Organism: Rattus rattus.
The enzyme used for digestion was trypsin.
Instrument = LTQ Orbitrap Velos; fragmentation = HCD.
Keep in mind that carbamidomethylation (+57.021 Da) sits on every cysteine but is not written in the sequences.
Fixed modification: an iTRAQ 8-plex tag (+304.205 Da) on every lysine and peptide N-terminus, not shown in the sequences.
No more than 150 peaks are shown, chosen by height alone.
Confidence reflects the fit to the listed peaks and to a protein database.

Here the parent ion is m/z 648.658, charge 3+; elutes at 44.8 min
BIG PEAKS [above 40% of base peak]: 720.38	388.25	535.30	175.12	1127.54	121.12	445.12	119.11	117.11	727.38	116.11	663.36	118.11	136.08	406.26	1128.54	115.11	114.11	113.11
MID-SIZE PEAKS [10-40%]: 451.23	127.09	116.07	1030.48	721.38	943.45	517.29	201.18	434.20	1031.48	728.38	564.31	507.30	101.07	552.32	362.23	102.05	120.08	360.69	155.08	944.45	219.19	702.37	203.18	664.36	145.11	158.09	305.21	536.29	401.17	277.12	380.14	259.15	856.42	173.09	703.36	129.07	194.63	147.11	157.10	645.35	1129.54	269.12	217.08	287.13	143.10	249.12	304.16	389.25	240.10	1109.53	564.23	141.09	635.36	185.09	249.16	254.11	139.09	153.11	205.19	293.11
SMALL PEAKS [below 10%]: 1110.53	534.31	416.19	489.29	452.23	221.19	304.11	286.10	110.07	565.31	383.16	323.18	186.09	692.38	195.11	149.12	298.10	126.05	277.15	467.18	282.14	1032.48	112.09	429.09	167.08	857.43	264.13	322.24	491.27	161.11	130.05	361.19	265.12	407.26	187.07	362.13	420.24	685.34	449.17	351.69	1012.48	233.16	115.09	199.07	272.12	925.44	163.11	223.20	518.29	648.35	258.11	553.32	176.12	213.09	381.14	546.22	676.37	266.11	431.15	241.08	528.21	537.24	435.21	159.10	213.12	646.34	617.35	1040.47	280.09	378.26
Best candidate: TEQGPPSSEYIFER [99%]
Modifications: only the fixed ones
Theoretical neutral mass: 1942.9579 Da
Explained intensity: 72%
Cleavages seen: 13 of 13
Protein: Ornithine aminotransferase, mitochondrial (Oat, P04182)
Order not shown by the fragments: none
Peaks accounted for:
101.07,imm Q
102.05,imm E
112.09,imm R-NH3
113.11,tag reporter
114.11,tag reporter
115.11,tag reporter
116.11,tag reporter
117.11,tag reporter
118.11,tag reporter
119.11,tag reporter
121.12,tag reporter
127.09,int GP-CO
136.08,imm Y
155.08,int GP
157.10,int PS-CO
158.09,y1-NH3
167.08,int PS-H2O
175.12,y1
176.12,y1 M+1
185.09,int PS
186.09,int QG
195.11,int PP
199.07,int SE-H2O
217.08,int SE
240.10,int EQ-H2O
249.12,int FE-CO
249.16,int YI-CO
254.11,int PSS-H2O
258.11,int EQ
264.13,int PPS-H2O
265.12,int EY-CO
272.12,int PSS
277.12,int FE
277.15,int YI
282.14,int PPS
286.10,int SSE-H2O
287.13,y2-NH3
293.11,int EY
304.11,int SSE
304.16,y2
305.21,whole tag
362.13,int SEY-H2O
378.26,a1
380.14,int SEY
381.14,int SEY M+1
401.17,int PSSE
406.26,b1
407.26,b1 M+1
434.20,y3-NH3
435.21,y3-NH3 M+1
451.23,y3
452.23,y3 M+1
467.18,int SSEY
507.30,a2
517.29,b2-H2O
518.29,b2-H2O M+1
535.30,b2
564.23,int PSSEY
564.31,y4
565.31,y4 M+1
635.36,a3
645.35,b3-H2O
646.34,b3-NH3
663.36,b3
664.36,b3 M+1
692.38,a4
702.37,b4-H2O
703.36,b4-NH3
720.38,b4
721.38,b4 M+1
727.38,y5
728.38,y5 M+1
856.42,y6
857.43,y6 M+1
925.44,y7-H2O
943.45,y7
944.45,y7 M+1
1012.48,y8-H2O
1030.48,y8
1031.48,y8 M+1
1032.48,y8 M+2
1109.53,y9-H2O
1110.53,y9-H2O M+1
1127.54,y9
1128.54,y9 M+1
1129.54,y9 M+2